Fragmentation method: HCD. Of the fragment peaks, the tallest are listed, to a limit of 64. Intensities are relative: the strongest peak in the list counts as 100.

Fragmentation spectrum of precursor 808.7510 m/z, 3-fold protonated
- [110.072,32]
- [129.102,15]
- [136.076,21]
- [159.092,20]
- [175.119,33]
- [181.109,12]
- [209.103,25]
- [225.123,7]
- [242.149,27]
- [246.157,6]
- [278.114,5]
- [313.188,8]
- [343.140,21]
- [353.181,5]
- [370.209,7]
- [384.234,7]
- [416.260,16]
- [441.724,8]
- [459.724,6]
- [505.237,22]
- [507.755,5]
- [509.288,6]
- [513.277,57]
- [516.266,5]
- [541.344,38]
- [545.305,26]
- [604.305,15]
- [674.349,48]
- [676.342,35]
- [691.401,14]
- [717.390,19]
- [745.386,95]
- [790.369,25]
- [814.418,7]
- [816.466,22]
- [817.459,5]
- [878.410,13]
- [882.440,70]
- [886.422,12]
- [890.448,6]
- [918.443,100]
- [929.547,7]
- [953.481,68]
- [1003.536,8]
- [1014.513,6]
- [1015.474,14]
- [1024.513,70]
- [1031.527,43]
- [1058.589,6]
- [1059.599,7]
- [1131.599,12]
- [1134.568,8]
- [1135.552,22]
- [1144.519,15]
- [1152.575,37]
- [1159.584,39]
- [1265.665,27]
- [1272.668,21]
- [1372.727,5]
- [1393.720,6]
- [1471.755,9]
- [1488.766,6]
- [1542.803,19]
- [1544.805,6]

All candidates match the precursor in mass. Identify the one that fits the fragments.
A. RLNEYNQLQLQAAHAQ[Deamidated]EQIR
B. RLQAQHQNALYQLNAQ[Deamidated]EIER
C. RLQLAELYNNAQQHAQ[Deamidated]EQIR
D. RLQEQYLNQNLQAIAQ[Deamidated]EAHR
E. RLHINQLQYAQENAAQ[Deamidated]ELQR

The answer is RLNEYNQLQLQAAHAQ[Deamidated]EQIR, option A. b and y ions matched to peaks: 24 for A, 2 for B, 9 for C, 3 for D and 6 for E.

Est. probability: 99%
Assigned peaks: 110.072 imm(H), 136.076 imm(Y), 175.119 y(1), 181.109 internal AH-CO, 209.103 internal AH, 242.149 internal QL, 278.114 internal YN, 313.188 internal LQA, 370.209 internal QLQ, 384.234 b(3), 416.260 y(3), 441.724 y(7)++, 459.724 b(7)++, 507.755 b(8)-NH3++, 513.277 b(4), 516.266 b(8)++, 545.305 y(4), 674.349 y(5), 676.342 b(5), 745.386 y(6), 882.440 y(7), 890.448 a(7), 918.443 b(7), 953.481 y(8), 1003.536 a(8), 1014.513 b(8)-NH3, 1024.513 y(9), 1031.527 b(8), 1134.568 y(19)++, 1135.552 y(10)-NH3, 1152.575 y(10), 1159.584 b(9), 1265.665 y(11), 1272.668 b(10), 1393.720 y(12), 1471.755 b(12), 1542.803 b(13)